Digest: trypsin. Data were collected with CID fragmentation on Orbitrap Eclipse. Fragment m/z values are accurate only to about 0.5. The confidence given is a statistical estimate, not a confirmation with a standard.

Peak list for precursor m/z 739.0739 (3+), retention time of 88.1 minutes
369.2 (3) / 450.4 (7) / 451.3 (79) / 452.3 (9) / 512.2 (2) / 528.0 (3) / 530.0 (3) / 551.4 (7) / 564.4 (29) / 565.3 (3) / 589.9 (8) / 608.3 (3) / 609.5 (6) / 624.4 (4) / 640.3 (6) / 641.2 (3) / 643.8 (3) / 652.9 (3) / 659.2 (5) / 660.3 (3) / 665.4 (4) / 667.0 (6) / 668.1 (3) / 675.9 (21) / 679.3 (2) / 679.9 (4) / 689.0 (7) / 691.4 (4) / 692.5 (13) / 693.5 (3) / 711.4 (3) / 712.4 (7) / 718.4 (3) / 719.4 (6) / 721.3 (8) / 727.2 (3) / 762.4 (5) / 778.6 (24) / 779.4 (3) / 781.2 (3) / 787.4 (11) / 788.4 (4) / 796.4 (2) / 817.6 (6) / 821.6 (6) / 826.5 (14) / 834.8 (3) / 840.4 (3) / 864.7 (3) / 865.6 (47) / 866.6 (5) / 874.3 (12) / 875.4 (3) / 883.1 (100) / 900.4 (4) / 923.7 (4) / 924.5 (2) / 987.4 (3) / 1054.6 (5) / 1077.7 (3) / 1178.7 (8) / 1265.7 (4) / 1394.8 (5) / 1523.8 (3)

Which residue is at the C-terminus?
Lysine (K).

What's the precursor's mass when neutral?
Using (m/z − 1.00728) × 3, the mass is 2214.200 Da.

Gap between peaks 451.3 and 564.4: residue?
Observed 113.1, residue mass 113.1, matched to leucine or isoleucine (L/I).

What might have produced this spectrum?
[TMTpro]-FVGGLSPDTSEEQIK[TMTpro] (99%)

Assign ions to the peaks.
| m/z | ion |
|---|---|
| 451.3 | y1 |
| 551.4 | b2 |
| 564.4 | y2 |
| 565.3 | y2 isotope |
| 589.9 | b9^2+ |
| 608.3 | b3 |
| 624.4 | b10-H2O^2+ |
| 665.4 | b4 |
| 675.9 | y9^2+ |
| 692.5 | y3 |
| 693.5 | y3 isotope |
| 719.4 | y10^2+ |
| 762.4 | b12^2+ |
| 778.6 | b5 |
| 779.4 | b5 isotope |
| 821.6 | y4 |
| 826.5 | b13^2+ |
| 865.6 | b6 |
| 866.6 | b6 isotope |
| 883.1 | b14^2+ |
| 1077.7 | b8 |
| 1178.7 | b9 |
| 1265.7 | b10 |
| 1394.8 | b11 |
| 1523.8 | b12 |

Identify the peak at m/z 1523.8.
That peak, m/z 1523.8, is b12: the first 12 residues (FVGGLSPDTSEE), charge 1+.